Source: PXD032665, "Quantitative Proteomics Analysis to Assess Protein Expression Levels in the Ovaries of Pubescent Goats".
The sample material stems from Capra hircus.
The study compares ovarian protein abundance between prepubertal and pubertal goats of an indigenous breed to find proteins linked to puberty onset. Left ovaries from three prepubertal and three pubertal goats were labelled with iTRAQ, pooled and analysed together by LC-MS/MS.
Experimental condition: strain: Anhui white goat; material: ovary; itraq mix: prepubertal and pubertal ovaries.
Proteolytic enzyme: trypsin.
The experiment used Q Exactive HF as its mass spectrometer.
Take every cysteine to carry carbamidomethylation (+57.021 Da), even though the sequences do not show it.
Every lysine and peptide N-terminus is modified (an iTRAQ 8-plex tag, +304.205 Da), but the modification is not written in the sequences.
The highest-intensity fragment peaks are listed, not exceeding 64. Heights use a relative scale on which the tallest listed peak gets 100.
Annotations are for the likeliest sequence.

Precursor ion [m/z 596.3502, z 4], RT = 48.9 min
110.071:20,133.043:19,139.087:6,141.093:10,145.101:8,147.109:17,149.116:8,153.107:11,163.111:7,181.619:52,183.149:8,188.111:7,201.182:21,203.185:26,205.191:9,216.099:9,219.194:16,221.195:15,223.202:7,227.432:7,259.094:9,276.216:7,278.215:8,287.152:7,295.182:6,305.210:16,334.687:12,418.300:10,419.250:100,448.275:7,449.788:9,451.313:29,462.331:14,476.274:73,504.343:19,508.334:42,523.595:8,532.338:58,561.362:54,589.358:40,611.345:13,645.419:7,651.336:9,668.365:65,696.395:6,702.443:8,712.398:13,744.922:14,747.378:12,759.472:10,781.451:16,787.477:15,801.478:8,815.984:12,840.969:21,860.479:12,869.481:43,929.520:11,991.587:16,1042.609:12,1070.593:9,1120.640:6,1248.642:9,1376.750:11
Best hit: no reliable match
Neutral mass: 2381.372 Da